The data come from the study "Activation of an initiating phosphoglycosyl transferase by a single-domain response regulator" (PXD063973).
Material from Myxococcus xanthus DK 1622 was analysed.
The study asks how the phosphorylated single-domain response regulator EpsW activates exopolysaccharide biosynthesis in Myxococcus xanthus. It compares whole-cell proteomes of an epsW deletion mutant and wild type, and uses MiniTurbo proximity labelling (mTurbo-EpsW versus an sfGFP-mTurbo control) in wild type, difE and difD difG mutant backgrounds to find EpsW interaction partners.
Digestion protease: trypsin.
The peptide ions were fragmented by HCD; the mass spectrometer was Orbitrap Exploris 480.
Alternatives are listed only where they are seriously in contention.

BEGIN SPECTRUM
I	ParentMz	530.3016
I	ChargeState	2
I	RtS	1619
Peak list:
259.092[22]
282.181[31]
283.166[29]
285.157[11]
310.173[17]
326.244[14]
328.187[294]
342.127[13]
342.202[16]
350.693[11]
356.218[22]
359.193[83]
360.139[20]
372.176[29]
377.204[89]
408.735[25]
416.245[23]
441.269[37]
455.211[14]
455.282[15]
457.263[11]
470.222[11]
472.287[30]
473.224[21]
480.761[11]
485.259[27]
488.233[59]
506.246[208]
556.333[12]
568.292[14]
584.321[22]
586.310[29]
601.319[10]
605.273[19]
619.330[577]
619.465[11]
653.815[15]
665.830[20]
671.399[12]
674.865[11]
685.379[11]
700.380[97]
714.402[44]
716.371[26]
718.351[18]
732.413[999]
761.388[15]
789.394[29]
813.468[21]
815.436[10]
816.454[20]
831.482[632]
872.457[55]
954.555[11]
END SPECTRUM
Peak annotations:
mz,ion
377.204,y3 +ETK
506.246,y4 +E
619.330,y5 +L
732.413,y6 +L
831.482,y7 +V
416.245,y7²⁺
328.187,b3 +DLV
441.269,b4 +L
359.193,y3-H2O
488.233,y4-H2O
601.319,y5-H2O
714.402,y6-H2O
813.468,y7-H2O
259.092,int. EE
326.244,int. LVL
342.127,int. EET-H2O
356.218,int. LLE
360.139,int. EET
372.176,int. LEE
473.224,int. LEET
485.259,int. LLEE
Possible identities:
* DLVLLEETK (99%)
Modifications: none | Calculated mass: 1058.5859 Da | Precursor mass error: +2.6 ppm | Cleavages seen: 5 of 8 | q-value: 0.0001 | From protein: Dihydroorotase (pyrC, Q1D6L8) | Protein positions: 221-229 | Species: Myxococcus xanthus | Neutral mass: 1058.589 Da | Residues the ladder does not order: D1-L2, E7-K9